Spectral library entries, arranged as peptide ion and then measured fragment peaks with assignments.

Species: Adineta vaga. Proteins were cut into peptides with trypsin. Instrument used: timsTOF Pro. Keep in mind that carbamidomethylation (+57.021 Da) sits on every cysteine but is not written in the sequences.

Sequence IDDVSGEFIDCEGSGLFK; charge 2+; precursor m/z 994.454
294.181 10 y2
311.175 9
330.130 12 internal DDV
340.163 9
344.146 50 b3
415.222 40 a4
416.220 15
417.162 18 internal DDVS
431.181 9
443.214 53 b4
464.282 12 y4
470.187 10
497.270 12
512.234 15 b5-H2O
530.247 27 b5
551.322 9 y5
554.291 13
556.269 17
569.259 10 b6-H2O
587.269 17 b6
599.233 18
603.227 18
608.343 35 y6
630.357 82
688.313 20 a7
698.300 20 b7-H2O
712.399 12
716.311 66 b7
716.889 14
737.377 16 y7
743.440 37
750.294 10
764.306 9
765.319 10
829.441 42
829.945 66
835.376 10
845.365 15 b8-H2O
859.387 9
863.380 47 b8
880.893 11
886.466 13
886.964 26
897.412 33 y8
937.917 15 y17²⁺
958.440 11 b9-H2O
976.462 37 b9
985.016 13
985.454 9 parent-H2O²⁺
985.959 35
1012.442 100 y9
1087.585 12
1091.484 12 b10
1125.521 45 y10
1188.634 11
1244.631 12
1272.591 19 y11
1273.591 33
1356.699 14
1433.774 11
1458.660 9 y13
1459.659 12 y13 M+1
1490.796 20
1546.707 14
Certainty: confident, 99%

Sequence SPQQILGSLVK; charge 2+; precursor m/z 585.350
226.122 7
233.166 12
246.153 17
295.141 16 b3-H2O
350.141 9
354.180 8 internal PQQ
408.186 8
421.251 6
424.183 12 b4-NH3
424.210 6
441.212 34 b4
446.295 13 y4
462.258 10
467.259 7 internal PQQI
475.223 6
484.303 22 y9-H2O²⁺
499.291 8
503.320 56 y5
507.257 14
508.255 28
521.292 7
523.275 7
526.293 10
533.316 7 y10-NH3²⁺
533.823 10 y10-NH3²⁺ M+1
535.255 10
535.323 9
536.281 6 b5-H2O
541.834 42 y10²⁺
546.298 10
554.293 29 b5
555.306 7
564.266 9
576.844 14
607.322 48
616.405 87 y6
625.320 9
634.391 24
636.403 9
644.373 8
649.377 7
668.251 7
675.333 6
722.346 88
729.490 48 y7
743.441 16
795.428 15
803.460 7
811.432 7 b8
814.482 6
841.457 8
841.514 11
857.550 54 y8
885.408 100
907.498 10 b9-NH3
910.449 58
924.518 9 b9
939.521 7
956.446 82
968.581 12 y9-NH3
969.585 14 y9-NH3 M+1
985.607 32 y9
1023.542 10
1057.501 20
Certainty: confident, 99%

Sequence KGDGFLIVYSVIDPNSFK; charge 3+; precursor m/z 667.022
314.165 5
357.195 5
372.196 4
382.218 8
397.133 6
419.245 5
446.201 7 internal PNSF
472.298 4
474.764 5
482.751 5
488.237 8
501.759 4
504.253 7
505.246 16 b5
532.280 5 b10-NH3²⁺
541.299 7
549.803 19
557.268 7
558.289 5
567.820 5
575.289 38 y5-NH3
582.331 5
590.333 6 b11²⁺
592.310 100 y5
600.314 6 b6-H2O
600.387 6
605.311 5
618.322 35 b6
619.329 42
620.323 5
644.765 5
678.306 8
688.371 12
690.307 5 y6-NH3
698.873 5
703.414 8 a7
707.339 52 y6
708.331 13
708.353 8
713.337 8
717.396 7
731.375 5
731.410 80 b7
731.437 5
767.399 4
782.410 4
791.387 8
802.484 6 a8
814.381 4
817.416 5
820.419 98 y7
821.456 6 y14²⁺
823.427 7
830.479 60 b8
917.516 5
919.486 28 y8
993.556 7 b9
998.498 4
1001.547 4
1006.524 38 y9
1062.562 22 b10-H2O
1071.002 5
1080.576 15 b10
1169.592 14 y10
Certainty: confident, 99%

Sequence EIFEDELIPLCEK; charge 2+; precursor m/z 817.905
243.127 2
243.134 2 b2
249.124 2 internal FE-CO
277.117 5 internal FE
288.203 3
342.208 2
372.195 3 b3-H2O
390.201 6 b3
392.146 7 internal FED
436.187 11 y3
487.203 4 internal EDEL
501.216 2
503.172 2
519.244 4 b4
521.193 7
549.264 3 y4
571.321 2
606.281 3 a5
616.259 7 b5-H2O
629.319 4
630.307 2
634.270 13 b5
643.391 4
646.324 100 y5
647.295 3
661.400 4
675.286 2
688.331 2 y11-NH3²⁺
694.324 2
701.349 4
702.277 4
713.376 2
719.362 3
730.341 2
745.304 8 b6-H2O
747.357 6
750.367 2
759.407 22 y6
762.403 4
763.316 13 b6
778.390 3
780.375 3
795.385 3
799.453 4
810.394 4
810.423 3
810.880 2
812.412 2
820.079 2
826.429 3
848.408 3 a7
858.386 7 b7-H2O
872.491 10 y7
876.398 9 b7
971.478 3 b8-H2O
989.492 2 b8
995.424 5
1001.529 7 y8
1005.500 2
1076.534 3
1116.559 12 y9
1245.599 6 y10
1392.693 2
1393.673 4
Certainty: confident, 99%

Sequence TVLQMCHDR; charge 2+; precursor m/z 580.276
242.151 10 internal LQ
284.173 4
290.146 10 y2
298.096 3 internal CH
314.209 9 b3
331.235 5
353.194 3
359.645 9 y5²⁺
371.204 5
373.190 4 internal LQM
410.181 6 y3-NH3
414.667 4 y6-H2O²⁺
415.160 20 y6-NH3²⁺
424.171 6
427.205 16 y3
429.194 3
442.268 8 b4
450.730 6
462.696 7
463.257 3
480.215 43 y7²⁺
484.291 5
498.744 6
500.232 6
529.295 4
529.746 11 y8²⁺
544.165 6 internal MCHD
547.311 3
570.210 4 y4-NH3
571.773 4
571.799 3
572.264 4
587.239 41 y4
595.317 6
613.330 8
627.267 4
654.210 4
675.362 3
686.357 4
701.251 4 y5-NH3
714.379 15
718.277 94 y5
731.427 4
772.391 4
785.305 8
787.303 3
790.388 5
812.289 3
828.328 5 y6-H2O
829.306 25 y6-NH3
846.333 81 y6
857.297 4
882.380 5
882.422 4
899.460 16
901.432 4
918.454 6
924.381 10
925.369 4
942.397 12 y7-NH3
959.417 100 y7
1014.495 9
1031.539 4
1059.497 4
Certainty: confident, 99%